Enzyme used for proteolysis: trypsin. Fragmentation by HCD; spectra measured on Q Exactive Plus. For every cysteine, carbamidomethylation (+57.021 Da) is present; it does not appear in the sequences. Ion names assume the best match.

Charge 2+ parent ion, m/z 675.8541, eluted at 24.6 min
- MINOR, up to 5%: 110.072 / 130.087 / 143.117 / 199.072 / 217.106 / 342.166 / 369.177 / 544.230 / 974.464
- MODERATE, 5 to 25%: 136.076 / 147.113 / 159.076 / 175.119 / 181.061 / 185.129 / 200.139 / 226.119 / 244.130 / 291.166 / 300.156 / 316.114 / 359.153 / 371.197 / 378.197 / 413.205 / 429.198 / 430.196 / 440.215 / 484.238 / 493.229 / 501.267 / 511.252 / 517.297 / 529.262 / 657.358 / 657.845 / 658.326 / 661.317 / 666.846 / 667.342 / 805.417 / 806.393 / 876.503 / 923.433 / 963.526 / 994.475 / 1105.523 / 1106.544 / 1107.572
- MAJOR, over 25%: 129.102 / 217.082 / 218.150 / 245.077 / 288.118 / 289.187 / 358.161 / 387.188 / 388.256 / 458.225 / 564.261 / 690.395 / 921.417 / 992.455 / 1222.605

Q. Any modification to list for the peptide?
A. None.

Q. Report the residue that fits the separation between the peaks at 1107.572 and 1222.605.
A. The observed gap, 115.033, agrees with the residue mass of aspartate (D), 115.027.

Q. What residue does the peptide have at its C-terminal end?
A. The residue is arginine (R).

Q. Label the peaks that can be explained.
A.
175.12  y1 +R
690.40  y6
876.50  y8 +SV
963.53  y9 +S
1107.57  y11 +GS
1222.61  y12 +D
244.13  b2 +KD
661.32  b7
226.12  b2-H2O
544.23  b6-H2O
666.85  parent-H2O 2+
667.34  parent-NH3 2+

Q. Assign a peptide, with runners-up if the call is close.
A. KDGSSSVPLSFAR
Probability correct: 99%